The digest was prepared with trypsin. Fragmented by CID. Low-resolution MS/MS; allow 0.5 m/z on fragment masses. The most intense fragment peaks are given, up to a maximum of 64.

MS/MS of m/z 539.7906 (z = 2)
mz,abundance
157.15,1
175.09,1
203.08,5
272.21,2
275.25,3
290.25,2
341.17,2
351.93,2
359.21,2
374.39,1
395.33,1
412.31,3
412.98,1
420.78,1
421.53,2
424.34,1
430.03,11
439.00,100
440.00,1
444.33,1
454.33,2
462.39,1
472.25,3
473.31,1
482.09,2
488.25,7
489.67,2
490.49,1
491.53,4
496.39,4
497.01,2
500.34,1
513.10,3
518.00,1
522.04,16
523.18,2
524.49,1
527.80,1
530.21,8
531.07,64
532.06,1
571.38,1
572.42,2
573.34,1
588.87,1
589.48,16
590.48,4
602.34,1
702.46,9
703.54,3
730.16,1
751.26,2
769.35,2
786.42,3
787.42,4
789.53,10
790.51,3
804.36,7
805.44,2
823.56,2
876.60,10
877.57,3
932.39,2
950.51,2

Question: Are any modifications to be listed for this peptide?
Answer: The answer is no.

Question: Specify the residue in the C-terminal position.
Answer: Lysine, symbol K.

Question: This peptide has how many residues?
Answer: Peptide length = 10 residues.

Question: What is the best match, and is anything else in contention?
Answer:
#1 SDSSLTNVKK 99%

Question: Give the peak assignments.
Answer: b2 203.08, b3-H2O 272.21, y2 275.25, y6++ 351.93, b4-H2O 359.21, y8-H2O++ 430.03, y8++ 439.00, b5-H2O 472.25, b5-H2O iso1 473.31, y4 488.25, y9++ 496.39, p-H2O++ 531.07, y5 589.48, y5 iso1 590.48, y6 702.46, y6 iso1 703.54, b8-H2O 786.42, b8-NH3 787.42, y7 789.53, y7 iso1 790.51, b8 804.36, b8 iso1 805.44, y8 876.60, y8 iso1 877.57, b9 932.39

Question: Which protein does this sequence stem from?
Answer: Uncharacterized protein (A0A8W8M9W7), residues 146 to 155 (other genes whose proteins hold it: 1).

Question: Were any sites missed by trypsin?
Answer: 1, located after K9.

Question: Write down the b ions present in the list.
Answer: b2, b8 and b9.

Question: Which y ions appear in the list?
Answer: y2, y4, y5, y6, y7, y8 and y9.